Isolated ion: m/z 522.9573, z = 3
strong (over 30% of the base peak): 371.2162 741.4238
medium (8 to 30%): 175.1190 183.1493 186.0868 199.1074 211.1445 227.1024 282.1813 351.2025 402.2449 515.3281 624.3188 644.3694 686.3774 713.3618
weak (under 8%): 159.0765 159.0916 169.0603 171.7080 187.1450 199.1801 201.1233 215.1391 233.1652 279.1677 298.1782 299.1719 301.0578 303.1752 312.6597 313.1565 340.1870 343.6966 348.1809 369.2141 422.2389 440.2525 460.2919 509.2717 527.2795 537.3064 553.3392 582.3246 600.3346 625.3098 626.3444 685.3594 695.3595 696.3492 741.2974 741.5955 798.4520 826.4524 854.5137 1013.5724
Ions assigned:
159.08 → int AS
159.09 → immonium W
175.12 → y(1)
183.15 → int PI-CO
199.11 → int PE-CO
211.14 → int PI
227.10 → int PE
282.18 → int PIA
298.18 → int SPI
303.18 → y(2)
340.19 → int LPE
369.21 → int SPIA
371.22 → y(6)++
402.24 → y(3)
440.25 → int PIASA
515.33 → y(4)
624.32 → b(6)-H2O
644.37 → y(5)
695.36 → b(7)-H2O
713.36 → b(7)
741.42 → y(6)
798.45 → a(8)
826.45 → b(8)
854.51 → y(7)
Peptide: WSPIASALPELVQR
Estimated confidence: confident
Mods: none | Formula: C72H115N19O20 | Precursor mass error: -4.1 ppm | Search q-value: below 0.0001 | Organism: Cricetulus griseus | Residues whose order the peaks leave open: W1-A7

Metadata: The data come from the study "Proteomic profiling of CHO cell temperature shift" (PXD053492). Material from Cricetulus griseus was analysed. Conditions of this sample: strain: CHO-K1 (monoclonal antibody producing); material: cells; medium: SFM-II; treatment: 37 °C (no shift). For digestion, trypsin was used. The fragmentation method was HCD, and the measurements were made on Orbitrap Eclipse.